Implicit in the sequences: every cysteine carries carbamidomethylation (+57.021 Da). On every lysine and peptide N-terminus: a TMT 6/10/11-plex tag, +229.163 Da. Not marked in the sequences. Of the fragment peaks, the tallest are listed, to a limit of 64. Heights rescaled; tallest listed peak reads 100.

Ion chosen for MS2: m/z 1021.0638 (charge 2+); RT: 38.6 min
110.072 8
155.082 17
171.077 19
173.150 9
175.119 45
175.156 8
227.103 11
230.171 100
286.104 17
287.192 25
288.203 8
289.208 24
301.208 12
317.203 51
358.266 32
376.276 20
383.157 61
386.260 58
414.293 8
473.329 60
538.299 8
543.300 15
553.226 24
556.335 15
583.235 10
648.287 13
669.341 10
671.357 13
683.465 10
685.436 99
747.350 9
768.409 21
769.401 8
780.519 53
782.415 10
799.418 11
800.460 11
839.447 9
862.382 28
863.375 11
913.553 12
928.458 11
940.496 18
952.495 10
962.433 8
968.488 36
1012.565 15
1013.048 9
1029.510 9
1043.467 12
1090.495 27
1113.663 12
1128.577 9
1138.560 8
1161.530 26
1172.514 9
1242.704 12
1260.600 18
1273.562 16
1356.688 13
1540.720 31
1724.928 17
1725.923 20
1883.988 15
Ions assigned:
  230.17 whole tag
  685.44 y6+
  386.26 a2+
  317.20 b1+
  175.12 y1+
  289.21 a1+
  1725.92 y15+ 13C
  1724.93 y15+
  543.30 b3+
  1356.69 b10+
  671.36 b4+
  1113.66 y10+
  913.55 y8+
  1242.70 y11+
  928.46 b6+
  800.46 y7+
  799.42 b5+
  1029.51 b7+
  1128.58 b8+
  288.20 y2+
Rank 1: SPEQQETVLDGNLIIR
Confidence in the match: 99%
Mods: only the fixed ones
Precursor mass error: +3.7 ppm
Intensity explained: 41%
Backbone bonds with an ion: 11 of 15
Protein: Inter-alpha-trypsin inhibitor heavy chain H4 (ITIH4, Q14624)
Location: 225-240
Order not shown by the fragments: P2-E3, G11-I14

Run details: The sample is from Homo sapiens. Experimental condition: run type: fraction series; material: synovial tissue; mixed groups: rheumatoid arthritis pools and osteoarthritis pools; extract: high pH reversed-phase peptide fraction. Cleaved with trypsin. The fragmentation method was HCD, and the measurements were made on Q Exactive.